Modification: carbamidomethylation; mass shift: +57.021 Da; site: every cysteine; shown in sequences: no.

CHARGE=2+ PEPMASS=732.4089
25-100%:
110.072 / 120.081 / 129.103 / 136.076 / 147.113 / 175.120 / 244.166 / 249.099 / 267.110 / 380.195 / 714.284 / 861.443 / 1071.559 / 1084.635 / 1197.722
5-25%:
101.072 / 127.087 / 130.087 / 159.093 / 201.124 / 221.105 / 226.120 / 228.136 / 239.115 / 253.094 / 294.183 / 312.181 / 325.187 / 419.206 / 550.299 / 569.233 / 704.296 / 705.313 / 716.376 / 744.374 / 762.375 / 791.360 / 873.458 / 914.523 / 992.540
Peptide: EHLGIETVLIDPK, probability 0.99
Monoisotopic mass: 1462.8031 Da | Precursor mass error: +0.1 ppm | Intensity explained: 57% | Bond coverage: 6 of 12 | Precursor neutral mass: 1462.803 Da | Order taken from the database: E1-H2, G4-I5, E6-L9, I10-D11
Identified fragments: y1 = 147.11 | y2 = 244.17 | y8 = 914.52 | y10 = 1084.64 | y11 = 1197.72 | b2 = 267.11 | b3 = 380.20 | b5 = 550.30 | b9 = 992.54 | y1-H2O = 129.10 | y1-NH3 = 130.09 | b2-H2O = 249.10 | b4-H2O = 419.21 | b7-H2O = 762.38 | b8-H2O = 861.44 | a2 = 239.12 | int TV = 201.12 | imm(H) = 110.07

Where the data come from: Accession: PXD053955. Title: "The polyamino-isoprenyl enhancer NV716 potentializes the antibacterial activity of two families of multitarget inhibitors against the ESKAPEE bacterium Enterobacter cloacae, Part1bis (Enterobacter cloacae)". The biological material was derived from Enterobacter cloacae. Sample conditions: strain: ATCC 23355; material: cell lysate; extract: streptavidin enrichment of click-labelled proteins. Protease: trypsin. Spectra from Q Exactive Plus. Fragment peaks have been charge-reduced to 1+ wherever their charge could be determined.